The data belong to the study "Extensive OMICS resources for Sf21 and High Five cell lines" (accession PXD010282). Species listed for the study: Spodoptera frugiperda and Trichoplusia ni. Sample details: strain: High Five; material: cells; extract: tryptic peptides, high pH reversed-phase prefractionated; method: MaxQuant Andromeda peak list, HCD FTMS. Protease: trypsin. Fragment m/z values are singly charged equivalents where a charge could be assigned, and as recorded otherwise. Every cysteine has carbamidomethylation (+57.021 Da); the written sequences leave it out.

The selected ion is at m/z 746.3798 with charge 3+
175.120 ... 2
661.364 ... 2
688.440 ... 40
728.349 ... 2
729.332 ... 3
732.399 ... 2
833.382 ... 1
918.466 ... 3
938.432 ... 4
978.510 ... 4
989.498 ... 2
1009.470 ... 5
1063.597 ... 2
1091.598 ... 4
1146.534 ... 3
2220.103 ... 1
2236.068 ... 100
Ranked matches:
  RPPVIWDNLHANDYDQKR (prob. 90%)
Molecular formula: C99H149N31O29; Calculated monoisotopic mass: 2236.1137 Da; Error: +1.7 ppm; Share of listed intensity explained: 12%; Backbone bonds with an ion: 5 of 17; Precursor neutral mass: 2236.118 Da; Residues whose order the peaks leave open: R1-N8, N12-K17
Identified fragments: {"175.120": "y1", "938.432": "y7", "1009.470": "y8", "1146.534": "y9", "978.510": "b8", "1091.598": "b9"}